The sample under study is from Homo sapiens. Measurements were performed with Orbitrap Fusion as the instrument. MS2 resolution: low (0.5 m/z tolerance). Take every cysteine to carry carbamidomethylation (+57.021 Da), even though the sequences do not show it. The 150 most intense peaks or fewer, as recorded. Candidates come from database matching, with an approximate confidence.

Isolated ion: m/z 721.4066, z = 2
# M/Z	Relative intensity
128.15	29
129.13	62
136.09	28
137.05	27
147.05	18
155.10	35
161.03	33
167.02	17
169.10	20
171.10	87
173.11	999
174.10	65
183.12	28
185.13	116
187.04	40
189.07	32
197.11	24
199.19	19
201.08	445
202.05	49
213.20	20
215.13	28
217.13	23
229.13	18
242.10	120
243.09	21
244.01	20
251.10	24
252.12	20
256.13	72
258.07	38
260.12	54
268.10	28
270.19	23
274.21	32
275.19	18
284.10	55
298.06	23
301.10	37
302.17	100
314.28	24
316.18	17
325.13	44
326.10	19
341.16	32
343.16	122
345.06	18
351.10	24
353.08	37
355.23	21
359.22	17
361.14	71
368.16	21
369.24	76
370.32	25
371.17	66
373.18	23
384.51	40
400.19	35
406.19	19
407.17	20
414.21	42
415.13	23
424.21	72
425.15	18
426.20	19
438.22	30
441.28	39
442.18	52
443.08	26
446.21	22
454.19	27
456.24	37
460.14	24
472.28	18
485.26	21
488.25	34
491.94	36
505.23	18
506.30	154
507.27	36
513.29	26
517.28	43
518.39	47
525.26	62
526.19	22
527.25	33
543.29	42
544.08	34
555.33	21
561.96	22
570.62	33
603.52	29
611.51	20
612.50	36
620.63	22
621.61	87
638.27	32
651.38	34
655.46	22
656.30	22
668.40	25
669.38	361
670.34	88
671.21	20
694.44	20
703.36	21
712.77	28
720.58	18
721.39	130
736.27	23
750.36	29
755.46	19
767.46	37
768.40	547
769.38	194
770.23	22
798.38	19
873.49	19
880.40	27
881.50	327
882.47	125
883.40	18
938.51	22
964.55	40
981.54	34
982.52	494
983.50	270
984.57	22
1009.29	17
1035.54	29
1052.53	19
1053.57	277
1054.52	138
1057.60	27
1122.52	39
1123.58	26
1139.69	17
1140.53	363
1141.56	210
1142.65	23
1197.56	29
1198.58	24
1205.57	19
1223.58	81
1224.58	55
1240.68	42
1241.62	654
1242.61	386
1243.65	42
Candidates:
1. TVTSATIVYHLAR[+10.0083] - confident, 99%
PTMs: a heavy SILAC label on R13; Calculated mass: 1440.7964 Da; Mass error: +1.5 ppm; Protein match: Regulator of nonsense transcripts 1 (UPF1, Q92900); Position in protein: 510-522; Species: Homo sapiens; Precursor neutral mass: 1440.799 Da; Order not fixed by the main ion series: T1-V2
Ions assigned:
136.09,imm Y
173.11,a2
183.12,b2-H2O
185.13,y1
201.08,b2
256.13,y2
274.21,a3
284.10,b3-H2O
302.17,b3
361.14,a4
369.24,y3
370.32,y3 13C
371.17,b4-H2O
442.18,b5-H2O
460.14,b5
488.25,y4-H2O
506.30,y4
507.27,y4 13C
543.29,b6-H2O
621.61,y11++
669.38,y5
670.34,y5 13C
768.40,y6
769.38,y6 13C
881.50,y7
882.47,y7 13C
964.55,y8-H2O
982.52,y8
983.50,y8 13C
1035.54,y9-H2O
1053.57,y9
1054.52,y9 13C
1140.53,y10
1141.56,y10 13C
1223.58,y11-H2O
1241.62,y11
1242.61,y11 13C